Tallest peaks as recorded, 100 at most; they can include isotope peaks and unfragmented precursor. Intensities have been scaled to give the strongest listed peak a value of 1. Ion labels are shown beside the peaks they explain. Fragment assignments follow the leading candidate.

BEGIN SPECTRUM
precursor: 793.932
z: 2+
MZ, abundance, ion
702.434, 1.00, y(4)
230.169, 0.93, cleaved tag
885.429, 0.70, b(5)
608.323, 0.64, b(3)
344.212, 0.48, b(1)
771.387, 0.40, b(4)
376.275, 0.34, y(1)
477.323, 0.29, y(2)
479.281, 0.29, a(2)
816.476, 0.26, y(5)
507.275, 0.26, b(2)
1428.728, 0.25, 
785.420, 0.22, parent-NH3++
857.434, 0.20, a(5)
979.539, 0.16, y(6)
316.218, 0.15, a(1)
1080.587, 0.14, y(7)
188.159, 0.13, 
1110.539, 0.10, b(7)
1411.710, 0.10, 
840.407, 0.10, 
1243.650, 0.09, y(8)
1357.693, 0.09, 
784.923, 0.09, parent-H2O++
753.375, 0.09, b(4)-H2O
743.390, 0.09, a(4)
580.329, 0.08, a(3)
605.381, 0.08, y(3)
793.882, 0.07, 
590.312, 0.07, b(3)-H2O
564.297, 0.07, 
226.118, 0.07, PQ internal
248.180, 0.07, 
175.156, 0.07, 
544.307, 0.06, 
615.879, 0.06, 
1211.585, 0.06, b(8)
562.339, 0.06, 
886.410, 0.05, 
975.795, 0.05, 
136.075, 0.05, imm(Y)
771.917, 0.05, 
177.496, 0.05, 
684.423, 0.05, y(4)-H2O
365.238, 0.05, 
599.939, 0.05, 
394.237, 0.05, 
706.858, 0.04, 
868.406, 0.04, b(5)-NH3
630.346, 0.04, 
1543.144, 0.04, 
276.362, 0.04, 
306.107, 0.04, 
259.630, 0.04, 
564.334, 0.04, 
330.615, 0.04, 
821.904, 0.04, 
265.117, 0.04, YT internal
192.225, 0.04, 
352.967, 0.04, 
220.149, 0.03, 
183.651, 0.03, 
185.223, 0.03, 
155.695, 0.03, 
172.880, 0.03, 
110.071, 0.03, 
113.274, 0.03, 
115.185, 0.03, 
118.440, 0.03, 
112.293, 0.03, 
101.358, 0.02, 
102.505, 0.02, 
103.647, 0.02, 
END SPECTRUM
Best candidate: [TMT6plex]-NYTYNPQTK[TMT6plex], 99%
Modifications: a TMT 6/10/11-plex tag on the N-terminus and a TMT 6/10/11-plex tag on K9
Calculated monoisotopic mass: 1585.8506 Da
Matched intensity: 77%
Backbone bonds with an ion: 8 of 8
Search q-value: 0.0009
Protein match: Glycogenin-1 (Gyg1, Q9R062)
Taxon: Mus musculus
Cleavage: one end was not made by the enzyme

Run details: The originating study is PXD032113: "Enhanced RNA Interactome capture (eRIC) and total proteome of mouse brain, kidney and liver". Sample from Mus musculus. The digestion used trypsin. Run on Orbitrap Fusion Lumos.